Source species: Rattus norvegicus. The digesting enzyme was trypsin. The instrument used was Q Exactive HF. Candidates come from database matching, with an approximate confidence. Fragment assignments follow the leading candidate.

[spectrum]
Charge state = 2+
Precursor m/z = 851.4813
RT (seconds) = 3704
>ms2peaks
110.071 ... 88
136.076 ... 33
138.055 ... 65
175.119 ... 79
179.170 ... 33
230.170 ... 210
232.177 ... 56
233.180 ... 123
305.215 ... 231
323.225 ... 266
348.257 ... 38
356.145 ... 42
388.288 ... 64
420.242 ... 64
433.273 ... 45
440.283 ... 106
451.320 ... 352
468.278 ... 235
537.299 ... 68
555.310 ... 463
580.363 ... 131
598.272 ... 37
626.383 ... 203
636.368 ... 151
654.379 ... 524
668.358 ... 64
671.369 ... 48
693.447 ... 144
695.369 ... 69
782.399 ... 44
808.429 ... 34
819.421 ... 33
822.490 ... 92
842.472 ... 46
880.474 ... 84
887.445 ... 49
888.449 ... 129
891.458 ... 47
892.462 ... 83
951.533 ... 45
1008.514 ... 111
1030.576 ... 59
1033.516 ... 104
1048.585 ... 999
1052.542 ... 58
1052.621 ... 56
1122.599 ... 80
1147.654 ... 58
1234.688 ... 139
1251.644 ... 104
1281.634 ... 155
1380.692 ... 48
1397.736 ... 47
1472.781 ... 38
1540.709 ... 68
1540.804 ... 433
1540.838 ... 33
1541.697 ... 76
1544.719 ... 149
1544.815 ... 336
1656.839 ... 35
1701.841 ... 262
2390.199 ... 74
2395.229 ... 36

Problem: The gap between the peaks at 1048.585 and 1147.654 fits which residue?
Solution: The separation is 99.069, consistent with valine (V) at residue mass 99.068.

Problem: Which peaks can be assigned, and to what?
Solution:
451.320: y1
580.363: y2
693.447: y3
822.490: y4
951.533: y5
1048.585: y6
1147.654: y7
1234.688: y8
468.278: b1
555.310: b2
654.379: b3
880.474: b5
1122.599: b7
1251.644: b8
1030.576: y6-H2O
537.299: b2-H2O
636.368: b3-H2O
440.283: a1
626.383: a3
842.472: p-H2O++
356.145: internal PEE
598.272: internal PEELE
136.076: Imm-Y
305.215: cleaved tag

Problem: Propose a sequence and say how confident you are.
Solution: [+304.2071]-YSVPEELEK[+304.2071] (0.99)

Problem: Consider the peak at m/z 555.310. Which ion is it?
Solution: m/z 555.310: b2, the first 2 residues (YS), charge 1+.

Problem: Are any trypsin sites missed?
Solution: None.

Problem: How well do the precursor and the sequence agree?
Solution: Expected m/z 851.4814; deviation -0.1 ppm.

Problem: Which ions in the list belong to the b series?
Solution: b1, b2, b3, b5, b7 and b8.